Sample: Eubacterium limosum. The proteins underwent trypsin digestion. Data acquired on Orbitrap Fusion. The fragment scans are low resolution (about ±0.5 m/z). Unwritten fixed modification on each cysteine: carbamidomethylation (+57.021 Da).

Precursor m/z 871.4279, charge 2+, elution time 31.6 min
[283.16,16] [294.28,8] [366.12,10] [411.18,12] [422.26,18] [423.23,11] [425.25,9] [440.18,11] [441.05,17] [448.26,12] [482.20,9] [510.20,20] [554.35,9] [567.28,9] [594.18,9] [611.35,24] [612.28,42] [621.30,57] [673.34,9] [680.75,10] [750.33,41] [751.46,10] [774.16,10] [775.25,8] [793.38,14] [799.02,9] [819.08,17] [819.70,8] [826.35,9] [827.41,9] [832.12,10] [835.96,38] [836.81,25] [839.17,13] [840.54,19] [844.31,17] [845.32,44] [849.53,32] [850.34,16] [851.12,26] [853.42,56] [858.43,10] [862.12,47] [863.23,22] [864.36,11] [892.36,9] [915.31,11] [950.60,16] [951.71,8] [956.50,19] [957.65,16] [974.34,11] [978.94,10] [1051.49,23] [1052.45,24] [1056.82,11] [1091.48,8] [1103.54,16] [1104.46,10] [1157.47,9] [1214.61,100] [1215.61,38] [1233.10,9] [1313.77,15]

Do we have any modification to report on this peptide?
Modifications to report: none.

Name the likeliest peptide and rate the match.
EGNQVYTTVEPVMFK [0.99]

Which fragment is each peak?
1214.61 y_10, 621.30 y_5, 862.12 precursor-H2O++, 750.33 y_6, 1215.61 y_10 M+1, 849.53 y_7, 1051.49 y_9, 510.20 b_5-H2O, 283.16 b_3-H2O, 850.34 y_7 M+1, 1103.54 b_10-H2O, 950.60 y_8, 1313.77 y_11, 411.18 b_4-H2O, 974.34 b_9-H2O, 751.46 y_6 M+1, 673.34 b_6-H2O, 425.25 y_3, 951.71 y_8 M+1, 294.28 y_2

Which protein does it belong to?
Homoserine dehydrogenase (B2M23_13935, A0AAC9W3X8), residues 253 to 267 (shared; other genes: 1).

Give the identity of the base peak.
m/z 1214.61, ion y_10, the last 10 residues (YTTVEPVMFK), charge 1+.

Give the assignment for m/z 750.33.
The peak at m/z 750.33 is y_6: the last 6 residues (EPVMFK), charge 1+.